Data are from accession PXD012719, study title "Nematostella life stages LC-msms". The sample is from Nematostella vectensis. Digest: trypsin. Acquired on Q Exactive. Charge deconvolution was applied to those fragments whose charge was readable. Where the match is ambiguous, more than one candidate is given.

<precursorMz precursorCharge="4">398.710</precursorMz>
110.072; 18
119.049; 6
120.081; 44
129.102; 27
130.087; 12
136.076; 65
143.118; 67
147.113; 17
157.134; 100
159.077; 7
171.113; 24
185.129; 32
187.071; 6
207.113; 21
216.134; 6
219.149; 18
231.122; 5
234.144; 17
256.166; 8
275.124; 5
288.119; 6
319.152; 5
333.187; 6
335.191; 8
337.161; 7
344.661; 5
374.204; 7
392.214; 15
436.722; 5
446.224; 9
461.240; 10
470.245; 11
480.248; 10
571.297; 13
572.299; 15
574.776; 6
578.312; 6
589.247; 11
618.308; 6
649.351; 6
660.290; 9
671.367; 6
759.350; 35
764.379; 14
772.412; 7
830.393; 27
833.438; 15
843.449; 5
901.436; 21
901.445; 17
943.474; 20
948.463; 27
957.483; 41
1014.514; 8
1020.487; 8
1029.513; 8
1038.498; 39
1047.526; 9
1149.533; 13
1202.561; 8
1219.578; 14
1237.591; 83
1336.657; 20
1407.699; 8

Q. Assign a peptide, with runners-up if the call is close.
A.
1) ALAVAQHHDAVSGTSK [99%]

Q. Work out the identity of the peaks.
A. 110.072 (imm H) | 129.102 (y1-H2O) | 130.087 (y1-NH3) | 143.118 (internal AV-CO) | 147.113 (y1) | 157.134 (a2) | 159.077 (internal GT) | 171.113 (internal AV) | 185.129 (b2) | 187.071 (internal DA) | 216.134 (y2-H2O) | 231.122 (y5-H2O++) | 234.144 (y2) | 256.166 (b3) | 275.124 (internal HH) | 335.191 (y3) | 337.161 (internal AQH) | 374.204 (y4-H2O) | 392.214 (y4) | 446.224 (y13+++) | 461.240 (y5-H2O) | 574.776 (y11-H2O++) | 578.312 (y6) | 649.351 (y7) | 764.379 (y8) | 901.436 (y9) | 943.474 (b9) | 1014.514 (b10) | 1020.487 (y10-H2O) | 1038.498 (y10) | 1149.533 (y11-NH3) | 1219.578 (y12-H2O) | 1237.591 (y12) | 1336.657 (y13) | 1407.699 (y14)

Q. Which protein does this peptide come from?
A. Alpha-mannosidase (NEMVEDRAFT_v1g244860, A7SFA1), residues 409 to 424.

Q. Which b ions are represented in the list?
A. b2, b3, b9 and b10.